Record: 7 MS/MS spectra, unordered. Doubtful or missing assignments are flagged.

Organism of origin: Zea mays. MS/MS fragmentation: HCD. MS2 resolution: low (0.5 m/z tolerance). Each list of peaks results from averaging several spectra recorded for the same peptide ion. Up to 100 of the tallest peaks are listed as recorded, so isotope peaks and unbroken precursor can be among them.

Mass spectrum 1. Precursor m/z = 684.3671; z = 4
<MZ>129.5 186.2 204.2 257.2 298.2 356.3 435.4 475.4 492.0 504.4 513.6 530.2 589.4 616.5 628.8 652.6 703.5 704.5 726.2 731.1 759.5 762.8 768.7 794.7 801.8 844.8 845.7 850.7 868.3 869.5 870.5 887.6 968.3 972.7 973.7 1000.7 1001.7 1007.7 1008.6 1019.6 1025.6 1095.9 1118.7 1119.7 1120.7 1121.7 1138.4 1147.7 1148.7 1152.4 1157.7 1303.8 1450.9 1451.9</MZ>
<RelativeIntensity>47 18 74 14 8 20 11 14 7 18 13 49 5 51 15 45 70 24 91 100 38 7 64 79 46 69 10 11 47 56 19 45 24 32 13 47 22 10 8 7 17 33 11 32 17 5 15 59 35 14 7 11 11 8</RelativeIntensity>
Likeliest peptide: RAQFLSPSLFHFYDRPLNIVEGK
Probability: 0.99
Close rivals: n/a
Residues whose order the peaks leave open: R1-Q3, F4-L5, Y13-D14, P16-N18, G22-K23
Ion assignments: 186.2 is y2-18; 204.2 is y2; 356.3 is b3; 475.4 is a4; 492.0 is b9-18^2; 513.6 is y9^2; 530.2 is y13^3; 616.5 is b5; 652.6 is y11^2; 703.5 is b6; 704.5 is b6 M+1; 726.2 is y12^2; 731.1 is b18^3; 768.7 is b19^3; 794.7 is y13^2; 801.8 is b20^3; 844.8 is b21^3; 868.3 is y14^2; 869.5 is y8; 887.6 is b8; 968.3 is y16^2; 972.7 is a9; 1000.7 is b9; 1001.7 is b9 M+1; 1007.7 is y9-18 or y17-18^2; 1025.6 is y9; 1095.9 is b18^2; 1119.7 is a10; 1147.7 is b10; 1148.7 is b10 M+1; 1152.4 is b19^2; 1303.8 is y11; 1450.9 is y12; 1451.9 is y12 M+1

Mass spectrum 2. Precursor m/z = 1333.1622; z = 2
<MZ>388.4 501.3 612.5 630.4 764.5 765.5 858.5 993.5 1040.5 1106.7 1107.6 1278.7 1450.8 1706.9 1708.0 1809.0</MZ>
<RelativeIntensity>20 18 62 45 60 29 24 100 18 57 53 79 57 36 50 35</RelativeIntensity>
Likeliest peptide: MVVAQTVETGAQTAATLTQQTEQMK
Probability: 0.90
Close rivals: n/a
Residues whose order the peaks leave open: M1-T6, V7-E8, G10-Q12, T13-A14, A15-T16, T18-Q19, Q20-K25
Ion assignments: 388.4 is y3-18; 501.3 is a5; 612.5 is b6-18; 630.4 is b6; 764.5 is y6; 765.5 is y6 M+1; 858.5 is b8; 993.5 is y8; 1106.7 is y9; 1278.7 is y11; 1450.8 is y13; 1706.9 is y16

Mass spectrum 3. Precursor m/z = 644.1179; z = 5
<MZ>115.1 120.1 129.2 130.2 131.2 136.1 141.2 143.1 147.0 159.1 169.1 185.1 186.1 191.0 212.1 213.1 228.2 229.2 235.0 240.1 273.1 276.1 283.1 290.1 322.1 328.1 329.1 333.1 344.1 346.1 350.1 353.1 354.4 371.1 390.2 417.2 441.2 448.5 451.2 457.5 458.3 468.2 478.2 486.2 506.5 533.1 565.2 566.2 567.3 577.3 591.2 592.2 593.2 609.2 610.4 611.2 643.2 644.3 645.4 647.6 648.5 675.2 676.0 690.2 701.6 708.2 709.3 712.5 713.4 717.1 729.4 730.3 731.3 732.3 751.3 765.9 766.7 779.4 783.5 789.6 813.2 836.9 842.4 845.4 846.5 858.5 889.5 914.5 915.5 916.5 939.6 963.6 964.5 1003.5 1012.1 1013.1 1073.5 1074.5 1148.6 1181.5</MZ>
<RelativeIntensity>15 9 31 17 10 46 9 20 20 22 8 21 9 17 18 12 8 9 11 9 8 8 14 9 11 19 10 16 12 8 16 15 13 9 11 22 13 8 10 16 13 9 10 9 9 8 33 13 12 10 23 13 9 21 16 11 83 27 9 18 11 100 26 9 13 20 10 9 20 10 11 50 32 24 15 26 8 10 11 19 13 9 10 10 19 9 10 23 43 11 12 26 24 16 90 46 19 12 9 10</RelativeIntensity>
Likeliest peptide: MGSYLGVAAASAN[Deamidated]PPHFIHLC[Carbamidomethyl]YKPTDGNVK
Probability: 0.99
Close rivals: n/a
Residues whose order the peaks leave open: M1-S3, Y4-G6, V7-A8, S11-N13, P15-H16, I18-L20, C21-Y22, P24-D26, G27-V29
Ion assignments: 120.1 is F immonium; 136.1 is Y immonium; 147.0 is y1; 276.1 is b3; 417.2 is y4; 591.2 is b6-18 or y10^2; 609.2 is b6; 675.2 is y17^3; 690.2 is b7-18; 730.3 is y7; 751.3 is a8; 779.4 is b8; 836.9 is b17^2; 846.5 is y14^2; 858.5 is y8; 963.6 is y16^2; 1012.1 is y17^2; 1148.6 is y20^2; 1181.5 is y10

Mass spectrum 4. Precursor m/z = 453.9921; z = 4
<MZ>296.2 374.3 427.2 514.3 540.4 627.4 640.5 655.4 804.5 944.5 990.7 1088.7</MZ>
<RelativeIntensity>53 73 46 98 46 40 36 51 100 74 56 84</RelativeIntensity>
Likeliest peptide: LVMASHSPSVFHPYIK
Probability: 0.60
Close rivals: n/a
Ion assignments: 804.5 is y6; 990.7 is y8

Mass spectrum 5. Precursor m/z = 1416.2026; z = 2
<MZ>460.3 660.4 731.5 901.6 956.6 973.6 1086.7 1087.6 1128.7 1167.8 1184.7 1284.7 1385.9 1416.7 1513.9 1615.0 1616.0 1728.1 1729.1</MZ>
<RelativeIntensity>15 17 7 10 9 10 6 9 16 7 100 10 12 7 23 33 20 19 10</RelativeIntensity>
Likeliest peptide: LESETGENLMLTETVGPEQIAEVVSR
Probability: 0.90
Close rivals: n/a
Residues whose order the peaks leave open: L1-L9, E13-V15, G16-E18, Q19-I20, A21-E22, V23-R26
Ion assignments: 460.3 is y4; 660.4 is y6; 901.6 is y8; 956.6 is b9-17; 973.6 is b9; 1086.7 is b10-18; 1087.6 is b10-17; 1167.8 is y11-17; 1184.7 is y11; 1513.9 is y14; 1615.0 is y15; 1616.0 is y15 M+1; 1728.1 is y16; 1729.1 is y16 M+1

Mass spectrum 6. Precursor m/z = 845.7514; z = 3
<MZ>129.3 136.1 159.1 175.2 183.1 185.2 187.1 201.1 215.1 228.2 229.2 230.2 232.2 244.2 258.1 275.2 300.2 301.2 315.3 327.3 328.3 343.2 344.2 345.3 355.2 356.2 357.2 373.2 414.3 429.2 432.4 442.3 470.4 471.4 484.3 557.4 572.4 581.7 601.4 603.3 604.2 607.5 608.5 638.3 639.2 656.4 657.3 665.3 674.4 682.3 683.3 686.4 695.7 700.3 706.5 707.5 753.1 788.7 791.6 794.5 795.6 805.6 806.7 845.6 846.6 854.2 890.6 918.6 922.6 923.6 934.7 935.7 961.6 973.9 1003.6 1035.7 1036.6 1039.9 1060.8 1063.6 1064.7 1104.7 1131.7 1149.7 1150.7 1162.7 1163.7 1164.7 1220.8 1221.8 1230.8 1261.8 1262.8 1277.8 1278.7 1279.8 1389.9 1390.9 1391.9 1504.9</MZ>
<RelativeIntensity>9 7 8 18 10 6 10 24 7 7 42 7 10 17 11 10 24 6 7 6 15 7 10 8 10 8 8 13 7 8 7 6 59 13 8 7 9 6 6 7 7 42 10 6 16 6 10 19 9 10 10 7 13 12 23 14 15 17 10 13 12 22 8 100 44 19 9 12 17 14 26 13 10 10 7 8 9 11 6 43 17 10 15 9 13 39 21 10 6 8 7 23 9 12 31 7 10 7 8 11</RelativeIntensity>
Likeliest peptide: LDVEDQEMADGAVVEEVVHPVVR
Probability: 0.99
Close rivals: n/a
Residues whose order the peaks leave open: L1-D2, E4-D5, G11-A12
Ion assignments: 175.2 is y1; 201.1 is a2; 229.2 is b2; 300.2 is a3; 328.3 is b3; 373.2 is y3; 470.4 is y4; 471.4 is y4 M+1; 572.4 is b5; 607.5 is y5; 608.5 is y5 M+1; 682.3 is b6-18; 683.3 is b6-17; 695.7 is y13^2; 700.3 is b6; 706.5 is y6; 753.1 is y14^2; 788.7 is y15^2; 805.6 is y7; 806.7 is y7 M+1; 854.2 is y16^2; 918.6 is y17^2; 934.7 is y8; 935.7 is y8 M+1; 1063.6 is y9; 1064.7 is y9 M+1; 1104.7 is y20^2; 1131.7 is b21^2; 1162.7 is y10; 1163.7 is y10 M+1; 1261.8 is y11; 1262.8 is y11 M+1; 1389.9 is y13; 1390.9 is y13 M+1; 1504.9 is y14

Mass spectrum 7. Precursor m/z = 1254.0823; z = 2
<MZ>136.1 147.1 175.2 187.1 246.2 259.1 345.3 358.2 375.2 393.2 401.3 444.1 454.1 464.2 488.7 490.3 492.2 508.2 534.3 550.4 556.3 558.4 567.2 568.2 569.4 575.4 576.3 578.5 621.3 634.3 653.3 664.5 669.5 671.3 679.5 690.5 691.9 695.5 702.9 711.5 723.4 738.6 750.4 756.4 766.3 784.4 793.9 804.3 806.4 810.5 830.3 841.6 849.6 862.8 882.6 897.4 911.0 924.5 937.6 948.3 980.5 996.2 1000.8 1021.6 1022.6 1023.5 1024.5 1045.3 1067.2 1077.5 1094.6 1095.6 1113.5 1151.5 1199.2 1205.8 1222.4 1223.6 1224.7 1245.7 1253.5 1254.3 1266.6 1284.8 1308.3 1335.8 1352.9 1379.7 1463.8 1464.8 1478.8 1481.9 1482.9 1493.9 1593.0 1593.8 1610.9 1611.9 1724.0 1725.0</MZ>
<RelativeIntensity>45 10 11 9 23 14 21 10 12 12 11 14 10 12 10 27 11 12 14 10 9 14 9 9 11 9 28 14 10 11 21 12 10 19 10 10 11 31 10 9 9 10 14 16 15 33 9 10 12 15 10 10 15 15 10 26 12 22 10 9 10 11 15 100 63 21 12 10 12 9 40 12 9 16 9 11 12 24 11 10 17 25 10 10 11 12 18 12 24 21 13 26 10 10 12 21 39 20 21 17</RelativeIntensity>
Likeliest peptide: N[Deamidated]GYGDYLIEEEEGLNDHNVVVK
Probability: 0.99
Close rivals: n/a
Residues whose order the peaks leave open: N1-G4, G13-L14, N18-V19
Ion assignments: 136.1 is Y immonium; 147.1 is y1; 246.2 is y2; 345.3 is y3; 375.2 is b4-18; 393.2 is b4; 508.2 is b5; 558.4 is y5; 653.3 is b6-18; 671.3 is b6; 695.5 is y6; 756.4 is a7; 766.3 is b7-18; 784.4 is b7; 810.5 is y7; 897.4 is b8; 924.5 is y8; 1094.6 is y10; 1095.6 is y10 M+1; 1223.6 is y11; 1224.7 is y11 M+1; 1266.6 is b11-18; 1463.8 is y13-18; 1481.9 is y13; 1482.9 is y13 M+1; 1593.8 is y14-17; 1610.9 is y14; 1611.9 is y14 M+1; 1724.0 is y15; 1725.0 is y15 M+1